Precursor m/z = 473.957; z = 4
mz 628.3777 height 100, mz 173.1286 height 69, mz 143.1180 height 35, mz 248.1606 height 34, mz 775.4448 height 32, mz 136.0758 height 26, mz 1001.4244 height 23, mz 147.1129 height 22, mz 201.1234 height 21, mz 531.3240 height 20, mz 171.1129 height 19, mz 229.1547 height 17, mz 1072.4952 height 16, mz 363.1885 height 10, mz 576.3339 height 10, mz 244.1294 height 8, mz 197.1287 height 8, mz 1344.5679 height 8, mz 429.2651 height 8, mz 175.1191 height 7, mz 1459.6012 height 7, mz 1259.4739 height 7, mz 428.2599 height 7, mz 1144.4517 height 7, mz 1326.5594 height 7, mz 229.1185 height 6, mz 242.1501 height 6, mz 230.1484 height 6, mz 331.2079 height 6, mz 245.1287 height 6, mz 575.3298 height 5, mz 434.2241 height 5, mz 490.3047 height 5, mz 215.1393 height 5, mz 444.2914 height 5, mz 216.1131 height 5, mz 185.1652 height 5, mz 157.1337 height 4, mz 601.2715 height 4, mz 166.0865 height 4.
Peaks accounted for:
136.0758: Imm-Y
147.1129: y(1)
173.1286: a(2)
201.1234: b(2)
230.1484: y(2)-18
248.1606: y(2)
363.1885: y(3)
434.2241: y(4)
1001.4244: b(9)
1326.5594: b(12)-18
1344.5679: b(12)
1459.6012: b(13)
Potential peptides:
1. SIVDLYTGNVEDDADTK and a calcium ion in place of two protons (+37.947 Da), position not fixed by the fragments [40%]
2. something unlisted [60%]
Precursor neutral mass: 1891.799 Da

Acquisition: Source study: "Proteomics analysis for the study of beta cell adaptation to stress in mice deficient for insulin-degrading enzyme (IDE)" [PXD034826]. Sample origin: Mus musculus. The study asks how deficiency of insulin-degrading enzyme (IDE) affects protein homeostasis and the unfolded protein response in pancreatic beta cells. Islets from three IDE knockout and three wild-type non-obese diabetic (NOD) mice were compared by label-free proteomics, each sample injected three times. Sample details: strain: NOD; material: pancreatic islets. Digestion: trypsin. The spectra were recorded on timsTOF. The peak lists were processed by MaxQuant, which moves fragments of known charge to their 1+ m/z.